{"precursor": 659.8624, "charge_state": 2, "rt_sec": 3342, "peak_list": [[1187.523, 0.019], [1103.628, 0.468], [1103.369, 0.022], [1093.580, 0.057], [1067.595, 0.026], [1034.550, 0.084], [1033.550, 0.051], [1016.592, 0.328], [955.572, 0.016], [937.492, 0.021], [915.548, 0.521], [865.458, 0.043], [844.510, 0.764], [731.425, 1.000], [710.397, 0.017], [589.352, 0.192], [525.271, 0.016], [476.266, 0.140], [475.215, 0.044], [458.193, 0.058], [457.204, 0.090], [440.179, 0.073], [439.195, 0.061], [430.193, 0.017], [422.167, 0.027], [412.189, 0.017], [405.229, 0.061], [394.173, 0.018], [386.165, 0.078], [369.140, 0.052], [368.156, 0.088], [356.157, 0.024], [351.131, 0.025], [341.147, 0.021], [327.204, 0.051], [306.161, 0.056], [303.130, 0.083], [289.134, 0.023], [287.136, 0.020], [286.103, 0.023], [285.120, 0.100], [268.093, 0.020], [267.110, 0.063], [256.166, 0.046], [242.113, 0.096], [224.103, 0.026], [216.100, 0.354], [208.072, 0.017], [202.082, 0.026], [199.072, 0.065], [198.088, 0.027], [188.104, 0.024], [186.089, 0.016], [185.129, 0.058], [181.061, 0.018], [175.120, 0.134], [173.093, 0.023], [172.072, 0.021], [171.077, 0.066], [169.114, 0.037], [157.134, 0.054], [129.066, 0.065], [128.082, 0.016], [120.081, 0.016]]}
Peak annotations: {"157.134": "internal AI-CO", "173.093": "internal TA", "175.120": "y1", "185.129": "internal AI", "188.104": "a2", "198.088": "b2-H2O", "199.072": "b2-NH3", "202.082": "internal NS", "216.100": "b2", "256.166": "internal AIA", "285.120": "b3-H2O", "286.103": "b3-NH3", "289.134": "y2-NH3", "303.130": "b3", "306.161": "y2", "327.204": "internal AIAA", "386.165": "b4-H2O", "405.229": "y3", "457.204": "b5-H2O", "458.193": "b5-NH3", "475.215": "b5", "476.266": "y4", "589.352": "y5", "731.425": "y7", "844.510": "y8", "915.548": "y9", "1016.592": "y10", "1103.628": "y11"}
Sequence: TNSTAIAALAVMR [99%]
PTMs: none
Elemental formula: C55H99N17O18S
Calculated mass: 1317.7075 Da
Precursor error: +2.1 ppm
Bond coverage: 10 of 12
Protein match: MaeB, NADP-dependent malic enzyme (maeB, Q57DB2)
Residues: 544-556
Species: Brucella abortus
Precursor neutral mass: 1317.710 Da

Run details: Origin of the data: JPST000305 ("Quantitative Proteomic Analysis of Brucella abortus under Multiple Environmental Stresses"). Sample: Brucella abortus. Recorded for this sample: strain: 104-M; material: cells. Enzyme: trypsin. Spectrometer: Q Exactive.